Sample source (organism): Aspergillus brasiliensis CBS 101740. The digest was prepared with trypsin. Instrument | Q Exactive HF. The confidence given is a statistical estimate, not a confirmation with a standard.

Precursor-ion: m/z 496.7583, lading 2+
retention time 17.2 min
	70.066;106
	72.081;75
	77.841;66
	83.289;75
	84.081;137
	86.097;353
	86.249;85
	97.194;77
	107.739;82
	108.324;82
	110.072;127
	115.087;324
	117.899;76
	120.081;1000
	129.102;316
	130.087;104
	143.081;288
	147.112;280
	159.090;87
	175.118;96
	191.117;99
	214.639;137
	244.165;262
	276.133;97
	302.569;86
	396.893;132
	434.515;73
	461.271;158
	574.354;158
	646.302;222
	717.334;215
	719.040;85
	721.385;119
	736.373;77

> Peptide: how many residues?
It has 9 residues.

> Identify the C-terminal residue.
Lysine, i.e. K.

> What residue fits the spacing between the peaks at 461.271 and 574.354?
Gap: 113.083 | Match: leucine or isoleucine (L/I) | Residue mass: 113.084

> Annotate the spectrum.
147.112: y1, 461.271: y4, 574.354: y5, 721.385: y6, 143.081: b2, 129.102: y1-H2O, 130.087: y1-NH3, 115.087: a2, 84.081: imm K-NH3, 86.097: imm L/I

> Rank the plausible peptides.
AAEM(+15.99)LNSIK (99%)